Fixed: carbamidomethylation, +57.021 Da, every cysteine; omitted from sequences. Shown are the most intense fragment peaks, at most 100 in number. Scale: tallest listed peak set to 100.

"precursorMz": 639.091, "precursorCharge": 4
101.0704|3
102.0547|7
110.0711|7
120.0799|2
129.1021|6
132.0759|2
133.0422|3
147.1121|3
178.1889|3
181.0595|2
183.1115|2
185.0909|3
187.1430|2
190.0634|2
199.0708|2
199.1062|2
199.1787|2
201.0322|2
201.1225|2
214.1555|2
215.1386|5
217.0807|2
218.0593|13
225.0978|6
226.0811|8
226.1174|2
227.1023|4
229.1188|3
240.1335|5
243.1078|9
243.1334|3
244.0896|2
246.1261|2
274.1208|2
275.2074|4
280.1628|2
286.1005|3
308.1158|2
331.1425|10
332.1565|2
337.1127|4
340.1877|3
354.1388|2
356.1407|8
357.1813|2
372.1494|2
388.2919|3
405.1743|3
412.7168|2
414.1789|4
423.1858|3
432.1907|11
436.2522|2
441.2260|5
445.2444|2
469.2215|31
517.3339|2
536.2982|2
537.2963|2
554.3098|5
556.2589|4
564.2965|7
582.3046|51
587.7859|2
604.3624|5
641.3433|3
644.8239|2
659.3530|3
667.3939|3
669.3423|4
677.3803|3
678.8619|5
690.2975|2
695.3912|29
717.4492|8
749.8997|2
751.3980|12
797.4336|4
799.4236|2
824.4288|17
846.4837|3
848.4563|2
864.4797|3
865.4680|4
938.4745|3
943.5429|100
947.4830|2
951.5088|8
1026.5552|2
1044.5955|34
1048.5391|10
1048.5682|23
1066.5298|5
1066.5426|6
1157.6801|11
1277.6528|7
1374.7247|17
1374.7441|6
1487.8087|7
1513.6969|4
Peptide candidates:
  HSMILLENQIGCLTPELSELKK	near certain, 99%
Mods: only the fixed ones | Formula: C111H189N29O35S2 | Bonds covered: 20 of 21 | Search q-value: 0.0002
Ion assignments:
101.0704,imm(Q)
102.0547,imm(E)
110.0711,imm(H)
129.1021,y1-18
133.0422,imm(C(cam))
147.1121,y1
183.1115,int LS-18
187.1430,int LT-28
190.0634,int GC-28
199.0708,int SE-18
199.1062,int TP
201.1225,int LS
215.1386,int LT
217.0807,int SE
218.0593,int GC
225.0978,b2
227.1023,int PE
243.1078,int NQ
243.1334,int LE
246.1261,int CL-28
274.1208,int CL
275.2074,y2
331.1425,int IGC
340.1877,int PEL
354.1388,int ENQ-18
356.1407,b3
372.1494,int ENQ
388.2919,y3
412.7168,b7^2+
432.1907,int GCLT
441.2260,a4
445.2444,int SMIL
469.2215,b4
517.3339,y4
554.3098,a5
556.2589,int PELSE
564.2965,b5-18
582.3046,b5
604.3624,y5
659.3530,y11^2+
667.3939,a6
669.3423,int PELSEL
677.3803,b6-18
678.8619,y12-18^2+
695.3912,b6
717.4492,y6
799.4236,y14-18^2+
824.4288,b7
846.4837,y7
865.4680,y15^2+
938.4745,b8
943.5429,y8
1044.5955,y9
1066.5298,b9
1157.6801,y10
1374.7247,y12
1487.8087,y13

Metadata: Sample details: material: cells. Digest: trypsin. Data acquired on Orbitrap Fusion Lumos.